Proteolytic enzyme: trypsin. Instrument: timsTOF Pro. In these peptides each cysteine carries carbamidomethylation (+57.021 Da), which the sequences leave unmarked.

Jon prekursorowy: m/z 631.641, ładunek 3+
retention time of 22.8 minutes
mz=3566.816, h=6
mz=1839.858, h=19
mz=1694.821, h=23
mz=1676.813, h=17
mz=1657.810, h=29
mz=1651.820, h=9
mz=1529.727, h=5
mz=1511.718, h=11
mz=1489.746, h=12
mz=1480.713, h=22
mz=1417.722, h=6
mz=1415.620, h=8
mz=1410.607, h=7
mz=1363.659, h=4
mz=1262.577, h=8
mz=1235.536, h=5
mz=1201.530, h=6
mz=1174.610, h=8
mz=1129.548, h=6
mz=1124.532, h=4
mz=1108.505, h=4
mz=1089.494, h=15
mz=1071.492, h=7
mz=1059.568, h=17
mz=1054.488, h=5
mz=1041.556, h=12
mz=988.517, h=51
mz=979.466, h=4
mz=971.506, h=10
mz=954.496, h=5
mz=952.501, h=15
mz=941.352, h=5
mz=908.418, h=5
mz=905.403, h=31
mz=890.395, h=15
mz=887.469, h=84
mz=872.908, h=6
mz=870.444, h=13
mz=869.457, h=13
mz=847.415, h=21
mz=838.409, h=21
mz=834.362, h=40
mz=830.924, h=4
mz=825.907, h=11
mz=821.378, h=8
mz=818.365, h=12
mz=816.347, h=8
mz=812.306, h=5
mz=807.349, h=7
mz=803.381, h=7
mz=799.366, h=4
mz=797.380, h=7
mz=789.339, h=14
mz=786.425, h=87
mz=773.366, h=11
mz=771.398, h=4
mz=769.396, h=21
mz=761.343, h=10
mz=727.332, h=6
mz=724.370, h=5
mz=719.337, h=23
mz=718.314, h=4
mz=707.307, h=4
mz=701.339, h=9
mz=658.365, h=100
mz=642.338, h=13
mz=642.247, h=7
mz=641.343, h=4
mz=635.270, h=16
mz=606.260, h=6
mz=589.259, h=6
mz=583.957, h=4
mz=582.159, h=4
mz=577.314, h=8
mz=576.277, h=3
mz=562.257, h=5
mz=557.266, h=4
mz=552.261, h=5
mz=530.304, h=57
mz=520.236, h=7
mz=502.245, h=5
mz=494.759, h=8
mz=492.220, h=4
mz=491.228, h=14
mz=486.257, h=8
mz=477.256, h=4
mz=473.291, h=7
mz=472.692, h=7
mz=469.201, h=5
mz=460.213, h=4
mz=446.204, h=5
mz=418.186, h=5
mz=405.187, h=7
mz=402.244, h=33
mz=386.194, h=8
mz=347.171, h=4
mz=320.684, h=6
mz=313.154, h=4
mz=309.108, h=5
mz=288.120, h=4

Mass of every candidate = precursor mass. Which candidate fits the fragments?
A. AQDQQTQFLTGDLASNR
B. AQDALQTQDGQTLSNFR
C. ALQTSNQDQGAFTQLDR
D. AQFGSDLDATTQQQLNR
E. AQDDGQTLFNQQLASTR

Which one? D, AQFGSDLDATTQQQLNR. Matched b and y ions per candidate: 1 for A, 1 for B, 0 for C, 17 for D and 1 for E.

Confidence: 99%
Marked peaks:
| m/z | ion |
|---|---|
| 658.365 | y5 |
| 786.425 | y6 |
| 887.469 | y7 |
| 530.304 | y4 |
| 988.517 | y8 |
| 834.362 | b8 |
| 402.244 | y3 |
| 905.403 | b9 |
| 719.337 | b7 |
| 769.396 | y6-NH3 |
| 847.415 | y15(2+) |
| 838.409 | y15-H2O(2+) |
| 1676.813 | y15-NH3 |
| 1059.568 | y9 |
| 1089.494 | b11-H2O |
| 491.228 | b5 |
| 870.444 | y7-NH3 |
| 869.457 | y7-H2O |
| 1489.746 | y13 |
| 1041.556 | y9-H2O |
| 971.506 | y8-NH3 |
| 701.339 | b7-H2O |
| 494.759 | y8(2+) |
| 816.347 | b8-H2O |
| 486.257 | y8-NH3(2+) |
| 606.260 | b6 |
| 1529.727 | y14-NH3 |
| 1235.536 | b12 |
| 347.171 | b3 |
| 641.343 | y5-NH3 |
| 288.120 | int(DAT) |